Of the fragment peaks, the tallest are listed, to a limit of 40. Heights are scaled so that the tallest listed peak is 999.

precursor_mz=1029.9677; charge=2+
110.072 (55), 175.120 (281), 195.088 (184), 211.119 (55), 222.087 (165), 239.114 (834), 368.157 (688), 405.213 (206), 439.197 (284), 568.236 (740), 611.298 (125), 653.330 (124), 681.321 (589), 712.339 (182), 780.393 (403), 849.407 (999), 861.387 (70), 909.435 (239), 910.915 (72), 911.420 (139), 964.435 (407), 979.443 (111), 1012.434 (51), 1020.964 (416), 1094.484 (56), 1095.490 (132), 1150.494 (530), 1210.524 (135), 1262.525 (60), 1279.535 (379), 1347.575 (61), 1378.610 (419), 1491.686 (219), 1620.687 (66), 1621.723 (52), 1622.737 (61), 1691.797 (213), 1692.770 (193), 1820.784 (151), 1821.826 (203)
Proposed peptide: THEAEIVEGEN[+0.9840]HTYC[+57.0215]IR
Conf.: 0.99
Modified residues: deamidation on N11 and carbamidomethylation on C15 | Molecular formula: C86H131N25O32S | Mass error: +4.6 ppm | Explained intensity: 86% | Organism: Homo sapiens | Neutral mass: 2057.921 Da
Fragment ions: {"H immonium": 110.07, "y1": 175.12, "a2": 211.12, "b2": 239.11, "b3": 368.16, "b4": 439.20, "b5": 568.24, "y4": 611.30, "a6": 653.33, "b6": 681.32, "y5": 712.34, "b7": 780.39, "y6": 849.41, "b8": 909.44, "y15²⁺": 910.92, "y15²⁺ 13C": 911.42, "y7": 964.44, "y16²⁺": 979.44, "precursor-H2O²⁺": 1020.96, "b10": 1095.49, "y9": 1150.49, "b11": 1210.52, "y10-NH3": 1262.53, "y10": 1279.54, "b12": 1347.58, "y11": 1378.61, "y12": 1491.69, "y14": 1691.80}

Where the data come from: Sample organism: Homo sapiens. Recorded for this sample: material: prostate tissue (FFPE radical prostatectomy); extract: whole cell protein extract, SAX fractionated; method: Super-SILAC spike-in reference, Q Exactive. Digestion of the proteins employed trypsin. Fragmentation by HCD.